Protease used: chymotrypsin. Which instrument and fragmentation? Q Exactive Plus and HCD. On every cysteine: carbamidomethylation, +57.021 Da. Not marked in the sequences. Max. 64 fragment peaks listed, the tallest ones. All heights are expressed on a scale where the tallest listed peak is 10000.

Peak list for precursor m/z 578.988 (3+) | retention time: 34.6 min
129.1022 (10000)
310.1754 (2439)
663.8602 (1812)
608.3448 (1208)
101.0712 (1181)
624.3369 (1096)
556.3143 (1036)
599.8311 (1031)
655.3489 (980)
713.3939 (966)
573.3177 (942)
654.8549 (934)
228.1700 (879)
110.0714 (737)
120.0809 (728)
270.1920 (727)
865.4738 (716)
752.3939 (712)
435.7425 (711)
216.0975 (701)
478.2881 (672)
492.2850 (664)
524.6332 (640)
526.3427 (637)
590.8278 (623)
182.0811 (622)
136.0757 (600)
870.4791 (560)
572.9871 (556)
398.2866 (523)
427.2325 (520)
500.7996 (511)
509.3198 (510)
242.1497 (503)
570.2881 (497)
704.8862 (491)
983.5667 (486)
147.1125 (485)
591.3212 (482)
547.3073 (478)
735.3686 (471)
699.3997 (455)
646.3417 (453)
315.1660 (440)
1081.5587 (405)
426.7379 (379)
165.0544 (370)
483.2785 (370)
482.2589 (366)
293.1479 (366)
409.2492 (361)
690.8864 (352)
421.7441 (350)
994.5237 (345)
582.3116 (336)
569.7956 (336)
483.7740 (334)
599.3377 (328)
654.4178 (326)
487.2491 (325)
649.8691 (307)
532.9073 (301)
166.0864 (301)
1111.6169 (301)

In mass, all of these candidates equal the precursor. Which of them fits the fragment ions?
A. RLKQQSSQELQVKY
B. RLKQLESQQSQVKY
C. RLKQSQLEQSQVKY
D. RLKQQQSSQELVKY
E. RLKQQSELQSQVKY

E, RLKQQSELQSQVKY. Count of matched b and y ions: 11 for A, 15 for B, 16 for C, 9 for D and 20 for E.

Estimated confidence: confident, 99%
Peak labels: {"101.0712": "Q immonium", "136.0757": "Y immonium", "182.0811": "y1", "216.0975": "internal QS", "228.1700": "internal VK", "242.1497": "internal LQ", "270.1920": "b2", "293.1479": "y2-NH3", "310.1754": "y2", "315.1660": "internal SQV", "398.2866": "b3", "409.2492": "y3", "426.7379": "b7-H2O^2", "427.2325": "b7-NH3^2", "435.7425": "b7^2", "483.2785": "b8-H2O^2", "483.7740": "b8-NH3^2", "492.2850": "b8^2", "509.3198": "b4-NH3", "526.3427": "b4", "547.3073": "b9-H2O^2", "556.3143": "b9^2", "572.9871": "p-H2O^3", "573.3177": "p-NH3^3", "590.8278": "b10-H2O^2", "591.3212": "b10-NH3^2", "599.8311": "b10^2", "624.3369": "y5", "654.8549": "b11-H2O^2", "655.3489": "b11-NH3^2", "663.8602": "b11^2", "704.8862": "b12-NH3^2", "713.3939": "b12^2", "735.3686": "y6-NH3", "752.3939": "y6", "865.4738": "y7", "870.4791": "b7", "983.5667": "b8", "994.5237": "y8", "1081.5587": "y9", "1111.6169": "b9"}